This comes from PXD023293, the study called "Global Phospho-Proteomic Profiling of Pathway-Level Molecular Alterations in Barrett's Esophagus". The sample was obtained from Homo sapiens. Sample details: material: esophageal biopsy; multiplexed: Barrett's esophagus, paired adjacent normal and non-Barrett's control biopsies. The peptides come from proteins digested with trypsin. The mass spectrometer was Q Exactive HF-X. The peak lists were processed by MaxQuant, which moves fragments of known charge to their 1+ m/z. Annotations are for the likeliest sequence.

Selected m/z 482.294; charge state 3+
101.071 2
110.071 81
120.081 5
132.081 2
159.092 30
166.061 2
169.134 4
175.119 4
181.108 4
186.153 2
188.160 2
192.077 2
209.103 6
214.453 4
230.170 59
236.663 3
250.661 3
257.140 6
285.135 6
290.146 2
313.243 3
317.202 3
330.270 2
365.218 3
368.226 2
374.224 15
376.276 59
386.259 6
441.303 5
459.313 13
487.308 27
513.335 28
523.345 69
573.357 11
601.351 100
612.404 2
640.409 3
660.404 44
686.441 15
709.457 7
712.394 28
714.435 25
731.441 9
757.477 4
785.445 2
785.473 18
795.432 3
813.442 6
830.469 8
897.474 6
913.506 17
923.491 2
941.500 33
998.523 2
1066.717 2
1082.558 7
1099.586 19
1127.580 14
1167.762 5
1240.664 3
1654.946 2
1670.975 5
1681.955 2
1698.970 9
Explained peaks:
m/z 110.07: imm H
m/z 120.08: imm F
m/z 181.11: int. AH-CO
m/z 209.10: int. AH
m/z 230.17: cleaved tag
m/z 257.14: int. HF-CO
m/z 285.14: int. HF
m/z 317.20: b1
m/z 374.22: b2
m/z 376.28: y1
m/z 459.31: a3
m/z 487.31: b3
m/z 523.35: y2
m/z 573.36: a4
m/z 601.35: b4
m/z 660.40: y3
m/z 686.44: a5
m/z 714.44: b5
m/z 731.44: y4
m/z 757.48: a6
m/z 785.47: b6
Suggested sequence: (tmt)-SGLNIAHFK(tmt), confident, 99%
Modifications: a TMT 6/10/11-plex tag on the N-terminus and a TMT 6/10/11-plex tag on K9
Chemical formula: C61[13C]8H111N15[15N]2O16
Calculated monoisotopic mass: 1443.8604 Da
Share of listed intensity explained: 66%
Order not fixed by the main ion series: none